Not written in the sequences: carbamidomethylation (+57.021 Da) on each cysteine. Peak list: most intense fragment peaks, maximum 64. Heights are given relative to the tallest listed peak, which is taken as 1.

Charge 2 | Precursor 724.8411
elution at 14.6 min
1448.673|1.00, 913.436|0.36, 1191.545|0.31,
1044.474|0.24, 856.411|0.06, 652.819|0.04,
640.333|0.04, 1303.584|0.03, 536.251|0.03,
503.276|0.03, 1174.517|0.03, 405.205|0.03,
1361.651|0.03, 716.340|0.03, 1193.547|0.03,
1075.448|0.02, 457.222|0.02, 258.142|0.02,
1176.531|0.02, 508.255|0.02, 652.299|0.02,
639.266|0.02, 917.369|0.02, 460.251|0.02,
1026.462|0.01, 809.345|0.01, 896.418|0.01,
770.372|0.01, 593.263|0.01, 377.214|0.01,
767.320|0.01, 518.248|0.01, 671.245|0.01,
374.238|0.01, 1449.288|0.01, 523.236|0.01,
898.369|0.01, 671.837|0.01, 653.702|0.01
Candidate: SGIFMGSEHEVQK [very strong]
PTMs: none
Chemical formula: C62H97N17O21S
Precursor mass error: -6.2 ppm
Share of listed intensity explained: 89%
Cleavages seen: 10 of 12
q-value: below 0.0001
Taxon: Periconia digitata
Precursor neutral mass: 1447.668 Da
Fragment ions:
374.238: y3 +VQK
503.276: y4 +E
640.333: y5 +H
856.411: y7 +SE
913.436: y8 +G
457.222: y8++
1044.474: y9 +M
1191.545: y10 +F
652.819: y11++ +I
1361.651: y12 +G
258.142: b3 +SGI
536.251: b5 +FM
809.345: b8 +GSE
1075.448: b10 +HE
1174.517: b11 +V
896.418: y8-NH3
1026.462: y9-H2O
518.248: b5-H2O
508.255: a5
716.340: p-NH3++
1448.673: p

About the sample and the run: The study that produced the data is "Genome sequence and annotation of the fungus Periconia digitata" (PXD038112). Biological source: Periconia digitata. Conditions of this sample: strain: Y3 (CNCM I-4278); material: mycelium. Protease: trypsin. The instrument in this experiment was timsTOF Pro.